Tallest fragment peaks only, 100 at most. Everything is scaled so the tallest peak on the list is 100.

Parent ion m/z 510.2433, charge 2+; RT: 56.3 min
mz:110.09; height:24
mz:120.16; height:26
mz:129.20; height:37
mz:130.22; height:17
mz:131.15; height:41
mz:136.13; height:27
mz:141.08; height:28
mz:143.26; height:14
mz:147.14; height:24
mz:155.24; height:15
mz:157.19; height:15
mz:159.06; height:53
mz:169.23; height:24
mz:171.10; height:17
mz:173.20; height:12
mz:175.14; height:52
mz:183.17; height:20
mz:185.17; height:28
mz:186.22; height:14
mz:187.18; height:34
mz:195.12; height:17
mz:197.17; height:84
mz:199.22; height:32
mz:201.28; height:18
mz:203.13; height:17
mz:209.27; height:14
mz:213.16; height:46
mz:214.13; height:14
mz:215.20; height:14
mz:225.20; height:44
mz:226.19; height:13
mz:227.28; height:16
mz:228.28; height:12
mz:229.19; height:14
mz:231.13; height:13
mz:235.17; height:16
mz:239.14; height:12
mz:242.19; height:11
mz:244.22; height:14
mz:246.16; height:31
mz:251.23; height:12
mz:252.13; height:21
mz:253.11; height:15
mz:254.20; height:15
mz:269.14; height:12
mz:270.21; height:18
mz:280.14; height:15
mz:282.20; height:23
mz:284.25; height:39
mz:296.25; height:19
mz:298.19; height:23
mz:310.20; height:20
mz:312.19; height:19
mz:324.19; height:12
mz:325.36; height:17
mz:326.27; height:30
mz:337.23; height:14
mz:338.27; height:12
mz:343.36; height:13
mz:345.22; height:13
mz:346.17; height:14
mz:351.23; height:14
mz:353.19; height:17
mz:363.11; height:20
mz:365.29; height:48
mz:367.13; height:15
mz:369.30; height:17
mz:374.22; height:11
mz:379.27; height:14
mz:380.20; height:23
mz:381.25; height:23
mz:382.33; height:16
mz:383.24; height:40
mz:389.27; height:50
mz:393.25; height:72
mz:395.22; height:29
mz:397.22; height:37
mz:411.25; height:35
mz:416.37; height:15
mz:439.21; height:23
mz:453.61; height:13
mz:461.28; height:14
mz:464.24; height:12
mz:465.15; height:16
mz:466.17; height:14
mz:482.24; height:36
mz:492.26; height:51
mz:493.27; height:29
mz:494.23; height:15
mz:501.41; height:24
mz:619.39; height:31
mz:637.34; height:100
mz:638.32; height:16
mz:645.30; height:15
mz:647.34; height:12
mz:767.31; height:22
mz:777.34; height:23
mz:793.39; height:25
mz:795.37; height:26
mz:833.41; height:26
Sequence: [Gln->pyro-Glu]-QIGTEDFAR
Reliability: 99%
Other possibilities: n/a
Explained intensity: 25%
Cleavages seen: 6 of 8
Ions assigned:
120.16: imm(F)
157.19: y1-H2O
175.14: y1
197.17: a2
225.20: b2
229.19: y2-NH3
246.16: y2
282.20: b3
383.24: b4
393.25: y3
501.41: precursor-H2O^2
637.34: y5
638.32: y5+i
777.34: y7-H2O
795.37: y7

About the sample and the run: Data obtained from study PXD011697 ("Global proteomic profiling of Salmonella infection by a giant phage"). Derived from Salmonella phage SPN3US. Sample conditions: material: cells; medium: M9CA medium with glucose. The sample was digested using trypsin. The instrument was Orbitrap Fusion Lumos. Expect fragment mass errors of up to 0.5 m/z.